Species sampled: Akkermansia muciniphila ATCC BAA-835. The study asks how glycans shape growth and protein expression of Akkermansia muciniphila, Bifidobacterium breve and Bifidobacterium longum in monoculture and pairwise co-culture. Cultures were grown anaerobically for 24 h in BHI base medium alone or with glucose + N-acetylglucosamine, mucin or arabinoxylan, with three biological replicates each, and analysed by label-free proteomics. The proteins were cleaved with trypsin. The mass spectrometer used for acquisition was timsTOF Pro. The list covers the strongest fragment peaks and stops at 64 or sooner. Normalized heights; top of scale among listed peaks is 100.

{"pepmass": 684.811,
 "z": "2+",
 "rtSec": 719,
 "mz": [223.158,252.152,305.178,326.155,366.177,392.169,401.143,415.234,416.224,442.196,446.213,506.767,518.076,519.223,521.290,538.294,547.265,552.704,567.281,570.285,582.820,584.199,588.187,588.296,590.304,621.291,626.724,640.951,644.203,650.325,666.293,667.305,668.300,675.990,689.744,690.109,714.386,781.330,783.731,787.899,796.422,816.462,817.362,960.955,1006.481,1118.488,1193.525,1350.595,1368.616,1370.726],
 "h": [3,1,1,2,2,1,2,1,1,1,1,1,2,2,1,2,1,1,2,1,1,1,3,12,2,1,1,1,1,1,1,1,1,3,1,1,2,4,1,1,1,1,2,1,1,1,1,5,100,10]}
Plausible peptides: {"HIDWNDPADASK": "medium, 80%"}
Measured neutral mass: 1367.607 Da
Assignments:
223.158 → a2
305.178 → y3
366.177 → b3
570.285 → y6-H2O
588.296 → y6
666.293 → b5
781.330 → b6
817.362 → y8
1118.488 → y10
1368.616 → parent